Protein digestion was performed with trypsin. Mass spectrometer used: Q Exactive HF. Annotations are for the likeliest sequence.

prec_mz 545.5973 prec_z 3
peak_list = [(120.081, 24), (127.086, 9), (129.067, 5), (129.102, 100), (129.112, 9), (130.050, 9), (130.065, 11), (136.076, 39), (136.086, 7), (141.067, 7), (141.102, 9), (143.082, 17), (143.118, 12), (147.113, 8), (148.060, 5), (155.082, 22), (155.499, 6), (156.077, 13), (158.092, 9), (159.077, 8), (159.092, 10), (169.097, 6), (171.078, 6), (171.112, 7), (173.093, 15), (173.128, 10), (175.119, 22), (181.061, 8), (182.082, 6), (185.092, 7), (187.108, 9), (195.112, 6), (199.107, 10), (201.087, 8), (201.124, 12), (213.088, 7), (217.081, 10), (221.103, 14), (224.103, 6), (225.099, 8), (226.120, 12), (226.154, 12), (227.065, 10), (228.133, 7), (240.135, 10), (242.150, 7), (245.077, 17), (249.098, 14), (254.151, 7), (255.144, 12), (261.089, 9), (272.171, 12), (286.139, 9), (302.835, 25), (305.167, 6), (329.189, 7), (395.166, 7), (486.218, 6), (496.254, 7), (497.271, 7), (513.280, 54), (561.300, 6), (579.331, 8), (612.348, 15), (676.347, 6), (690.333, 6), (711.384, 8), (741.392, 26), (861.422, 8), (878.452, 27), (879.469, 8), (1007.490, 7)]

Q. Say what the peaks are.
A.
175.119  y1
272.171  y2
513.280  y5
612.348  y6
741.392  y7
878.452  y8
143.082  b2
158.092  y1-NH3
255.144  y2-NH3
496.254  y5-NH3
861.422  y8-NH3
395.166  QHE internal
486.218  DEIQ internal
129.112  immonium R

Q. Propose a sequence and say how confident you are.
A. AAEDEIQHEVPSGPR (confidence 99%)

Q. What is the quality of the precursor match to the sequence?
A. theoretical_mz=545.5971; error=+0.3 ppm.

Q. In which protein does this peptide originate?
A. Sorting nexin MVP1 (ALT_3374, A0AAN4T9E5, Aspergillus lentulus), residues 276 to 290 (shared; other genes: 1).

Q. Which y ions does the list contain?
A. y1, y2, y5, y6, y7 and y8.